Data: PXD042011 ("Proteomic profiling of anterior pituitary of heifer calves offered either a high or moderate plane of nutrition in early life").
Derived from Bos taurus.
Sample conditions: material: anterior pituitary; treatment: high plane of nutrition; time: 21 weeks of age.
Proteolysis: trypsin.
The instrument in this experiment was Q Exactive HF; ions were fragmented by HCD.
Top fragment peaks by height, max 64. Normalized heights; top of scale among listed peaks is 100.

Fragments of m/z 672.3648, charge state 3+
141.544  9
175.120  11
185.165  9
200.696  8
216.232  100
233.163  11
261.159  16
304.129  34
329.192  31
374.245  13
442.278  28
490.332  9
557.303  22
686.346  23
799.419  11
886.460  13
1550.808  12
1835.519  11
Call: LFLVQTVEQASLEDIPGR
Estimated confidence: high, 99%
Calculated mass: 2014.0735 Da
Mass error: -0.5 ppm
Bonds covered: 8 of 17
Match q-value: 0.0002
Protein match: Latexin (LXN, A0AAA9T613)
Residues: 31-48
Observed mass: 2014.073 Da
Peak labels: 175.120 (y1), 329.192 (y3), 442.278 (y4), 557.303 (y5), 686.346 (y6), 886.460 (y8), 261.159 (b2), 374.245 (b3), 233.163 (a2)